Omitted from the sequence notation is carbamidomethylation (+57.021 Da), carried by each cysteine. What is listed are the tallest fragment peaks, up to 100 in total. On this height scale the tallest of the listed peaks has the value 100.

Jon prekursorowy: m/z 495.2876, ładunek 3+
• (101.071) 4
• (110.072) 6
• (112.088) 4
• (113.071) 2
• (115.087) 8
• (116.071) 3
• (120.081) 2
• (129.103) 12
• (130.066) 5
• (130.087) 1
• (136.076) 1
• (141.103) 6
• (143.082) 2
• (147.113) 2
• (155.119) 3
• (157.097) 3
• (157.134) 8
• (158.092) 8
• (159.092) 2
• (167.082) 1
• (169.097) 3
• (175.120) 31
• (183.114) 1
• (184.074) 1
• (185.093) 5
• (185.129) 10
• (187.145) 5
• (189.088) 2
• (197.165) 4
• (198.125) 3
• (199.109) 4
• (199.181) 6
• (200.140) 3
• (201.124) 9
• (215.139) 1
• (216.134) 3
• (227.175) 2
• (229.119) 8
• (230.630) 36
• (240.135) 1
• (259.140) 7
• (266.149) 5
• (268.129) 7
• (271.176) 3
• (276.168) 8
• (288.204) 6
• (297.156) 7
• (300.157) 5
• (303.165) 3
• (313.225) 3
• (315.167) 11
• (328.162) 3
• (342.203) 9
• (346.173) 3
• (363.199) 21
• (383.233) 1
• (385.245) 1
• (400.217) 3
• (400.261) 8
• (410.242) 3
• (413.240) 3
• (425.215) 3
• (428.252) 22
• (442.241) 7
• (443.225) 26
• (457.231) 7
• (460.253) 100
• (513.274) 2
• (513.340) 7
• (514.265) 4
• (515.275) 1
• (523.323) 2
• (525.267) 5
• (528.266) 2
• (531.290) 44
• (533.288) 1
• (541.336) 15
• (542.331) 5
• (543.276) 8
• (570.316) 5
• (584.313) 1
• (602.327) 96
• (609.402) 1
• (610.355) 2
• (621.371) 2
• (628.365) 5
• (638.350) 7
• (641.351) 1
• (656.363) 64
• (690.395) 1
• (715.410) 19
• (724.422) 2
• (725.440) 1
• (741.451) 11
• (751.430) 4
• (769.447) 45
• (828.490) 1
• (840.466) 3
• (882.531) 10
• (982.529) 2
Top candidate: KADIIDILAAPSTR
Estimated probability: 0.99
Chemical formula: C65H114N18O21 | Calculated monoisotopic mass: 1482.8406 Da | Intensity explained: 83% | Bond coverage: 12 of 13 | Source protein: Pyruvate dehydrogenase X component (NCU00050, Q7RWS2) | Taxon: Neurospora crassa | Measured neutral mass: 1482.841 Da
Assignments: 112.088 is imm. R-NH3, 115.087 is internal AA-CO, 141.103 is internal AP-CO, 143.082 is internal AA, 157.097 is internal PS-CO, 157.134 is internal LA-CO, 158.092 is y1-NH3, 167.082 is internal PS-H2O, 169.097 is internal AP, 175.120 is y1, 183.114 is b2-NH3, 185.093 is internal PS, 185.129 is internal LA, 189.088 is internal ST, 199.181 is internal II-CO, 200.140 is b2, 201.124 is internal DI-CO, 227.175 is internal II, 229.119 is internal DI, 230.630 is y4++, 240.135 is internal AAP, 259.140 is y2-NH3, 266.149 is y5++, 276.168 is y2, 297.156 is b3-H2O, 300.157 is internal ADI, 315.167 is b3, 342.203 is internal DII, 346.173 is y3-NH3, 363.199 is y3, 410.242 is b4-H2O, 413.240 is internal ADII, 428.252 is b4, 442.241 is y4-H2O, 443.225 is y4-NH3, 457.231 is internal DIID, 460.253 is y4, 513.274 is y5-H2O, 513.340 is a5, 514.265 is y5-NH3, 523.323 is b5-H2O, 531.290 is y5, 541.336 is b5, 584.313 is y6-H2O, 602.327 is y6, 628.365 is a6, 638.350 is b6-H2O, 656.363 is b6, 715.410 is y7, 741.451 is a7, 751.430 is b7-H2O, 769.447 is b7, 828.490 is y8, 882.531 is b8

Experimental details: Taxonomy: Neurospora crassa. Experimental condition: strain: FGSC 2489; genotype: wild type; medium: Vogel's salts, pre-grown on 2% sucrose; treatment: cellobiose; dose: 0.5%; time: 2 minute. The sample was digested using trypsin. Measurements were performed with Q Exactive as the instrument.